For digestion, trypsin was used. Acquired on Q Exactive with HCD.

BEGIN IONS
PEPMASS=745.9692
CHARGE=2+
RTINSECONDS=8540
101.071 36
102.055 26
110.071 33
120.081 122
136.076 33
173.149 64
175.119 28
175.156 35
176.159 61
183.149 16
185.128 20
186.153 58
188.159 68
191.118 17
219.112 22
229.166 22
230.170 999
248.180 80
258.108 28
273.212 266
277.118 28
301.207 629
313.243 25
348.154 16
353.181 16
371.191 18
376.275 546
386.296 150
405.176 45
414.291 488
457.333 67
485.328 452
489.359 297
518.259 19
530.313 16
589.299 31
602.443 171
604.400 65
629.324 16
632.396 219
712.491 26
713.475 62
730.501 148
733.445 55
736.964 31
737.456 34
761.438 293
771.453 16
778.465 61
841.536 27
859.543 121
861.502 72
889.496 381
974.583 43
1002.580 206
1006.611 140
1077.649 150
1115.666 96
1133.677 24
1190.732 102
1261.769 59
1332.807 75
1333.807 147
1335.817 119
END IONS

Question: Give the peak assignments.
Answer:
376.275,y(1) +K[TMT6plex]
489.359,y(2) +L
602.443,y(3) +L
730.501,y(4) +Q
859.543,y(5) +E
1006.611,y(6) +F
1077.649,y(7) +A
1190.732,y(8) +L
301.207,b(1) +[TMT6plex]-A
414.291,b(2) +L
485.328,b(3) +A
632.396,b(4) +F
761.438,b(5) +E
889.496,b(6) +Q
1002.580,b(7) +L
1115.666,b(8) +L
712.491,y(4)-18
713.475,y(4)-17
841.536,y(5)-18
273.212,a(1)
386.296,a(2)
457.333,a(3)
604.400,a(4)
733.445,a(5)
861.502,a(6)
974.583,a(7)
736.964,prec-18^2
737.456,prec-17^2
185.128,int(LA)
191.118,int(AF-28)
219.112,int(AF)
258.108,int(EQ)
277.118,int(FE)
348.154,int(AFE)
353.181,int(EQL-18)
371.191,int(EQL)
405.176,int(FEQ)
518.259,int(FEQL)
101.071,immonium Q
102.055,immonium E
120.081,immonium F
230.170,tag ion

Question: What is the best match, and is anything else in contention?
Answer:
1. [TMT6plex]-ALAFEQLLK[TMT6plex] - 85%
2. [TMT6plex]-ALAFEQIIK[TMT6plex] - 10%
Leucine and isoleucine cannot be told apart here.

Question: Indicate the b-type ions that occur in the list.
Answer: b1, b2, b3, b4, b5, b6, b7 and b8.

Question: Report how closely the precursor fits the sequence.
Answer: That is an error of -2.4 ppm, since the calculated m/z is 745.9710.